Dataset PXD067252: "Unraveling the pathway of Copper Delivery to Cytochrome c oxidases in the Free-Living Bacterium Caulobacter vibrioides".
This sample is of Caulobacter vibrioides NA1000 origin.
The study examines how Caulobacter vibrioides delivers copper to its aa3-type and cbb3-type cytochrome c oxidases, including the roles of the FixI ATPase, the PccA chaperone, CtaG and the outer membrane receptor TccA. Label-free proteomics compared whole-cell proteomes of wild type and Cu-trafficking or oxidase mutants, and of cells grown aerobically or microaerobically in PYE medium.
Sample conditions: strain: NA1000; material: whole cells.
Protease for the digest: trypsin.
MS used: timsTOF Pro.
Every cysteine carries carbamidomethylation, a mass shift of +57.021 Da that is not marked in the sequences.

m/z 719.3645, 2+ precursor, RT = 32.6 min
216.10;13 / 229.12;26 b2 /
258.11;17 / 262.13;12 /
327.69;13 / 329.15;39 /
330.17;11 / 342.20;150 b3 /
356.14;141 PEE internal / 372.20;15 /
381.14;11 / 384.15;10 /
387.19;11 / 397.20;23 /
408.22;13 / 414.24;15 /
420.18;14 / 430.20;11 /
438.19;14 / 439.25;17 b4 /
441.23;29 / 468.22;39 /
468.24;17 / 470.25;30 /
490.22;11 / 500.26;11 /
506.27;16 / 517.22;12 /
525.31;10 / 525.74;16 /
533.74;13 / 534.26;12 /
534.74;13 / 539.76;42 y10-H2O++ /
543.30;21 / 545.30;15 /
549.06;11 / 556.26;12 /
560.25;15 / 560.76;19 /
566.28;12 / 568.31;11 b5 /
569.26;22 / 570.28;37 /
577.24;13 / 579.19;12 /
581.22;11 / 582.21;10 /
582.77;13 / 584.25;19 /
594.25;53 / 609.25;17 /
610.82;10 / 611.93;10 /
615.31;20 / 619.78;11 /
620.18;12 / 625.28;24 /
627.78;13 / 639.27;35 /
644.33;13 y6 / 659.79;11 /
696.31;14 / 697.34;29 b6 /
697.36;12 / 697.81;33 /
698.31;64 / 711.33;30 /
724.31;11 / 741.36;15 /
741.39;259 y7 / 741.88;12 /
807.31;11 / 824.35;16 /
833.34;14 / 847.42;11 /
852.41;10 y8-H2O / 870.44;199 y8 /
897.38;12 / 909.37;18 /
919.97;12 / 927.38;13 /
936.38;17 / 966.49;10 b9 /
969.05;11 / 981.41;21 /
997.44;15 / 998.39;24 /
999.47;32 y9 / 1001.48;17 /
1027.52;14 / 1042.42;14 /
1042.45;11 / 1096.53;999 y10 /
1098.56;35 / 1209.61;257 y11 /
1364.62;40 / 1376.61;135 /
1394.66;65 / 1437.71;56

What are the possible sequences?
LDLPEEPTAEAPR [0.99]

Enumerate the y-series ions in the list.
y6, y7, y8, y9, y10 and y11.

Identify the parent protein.
Vitamin B12-dependent ribonucleotide reductase (CCNA_01966, A0A0H3C970), residues 648 to 660.

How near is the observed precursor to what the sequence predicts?
Referenced to the computed m/z of 719.3646, the error is -0.2 ppm.